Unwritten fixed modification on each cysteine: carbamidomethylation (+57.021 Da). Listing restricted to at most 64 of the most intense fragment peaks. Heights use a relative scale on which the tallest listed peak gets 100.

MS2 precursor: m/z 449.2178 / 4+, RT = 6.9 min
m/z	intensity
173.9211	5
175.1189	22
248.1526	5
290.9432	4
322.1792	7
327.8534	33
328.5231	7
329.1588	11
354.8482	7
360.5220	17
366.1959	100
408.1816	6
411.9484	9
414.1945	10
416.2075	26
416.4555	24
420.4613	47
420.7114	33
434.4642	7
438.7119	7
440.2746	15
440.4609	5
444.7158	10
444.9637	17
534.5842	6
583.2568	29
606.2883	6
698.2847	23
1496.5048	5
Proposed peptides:
- DHRSSDDRRNDKHR, probable
Mods: none
Elemental formula: C68H112N32O26
Precursor mass error: -0.3 ppm
Bonds covered: 6 of 13
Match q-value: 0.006
Protein's organism: Trichoplusia ni
Precursor neutral mass: 1792.842 Da
Labelled peaks: 366.20: y8+++ | 420.46: y13++++ | 420.71: y13++++ 13C | 327.85: y7+++ | 583.26: b5+ | 698.28: b6+ | 175.12: y1+ | 444.96: precursor-NH3++++ | 440.27: y3+ | 444.72: precursor-H2O++++

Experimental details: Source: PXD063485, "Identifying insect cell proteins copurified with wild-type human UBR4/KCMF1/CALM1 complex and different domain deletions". Organism: Trichoplusia ni. Sample details: strain: High Five cells; material: purified recombinant human UBR4/KCMF1/CALM1 complex with copurified insect proteins; extract: HisTrap affinity and size-exclusion purification. Digestion was done with Asp-N. Instrument: Orbitrap Exploris 480, HCD.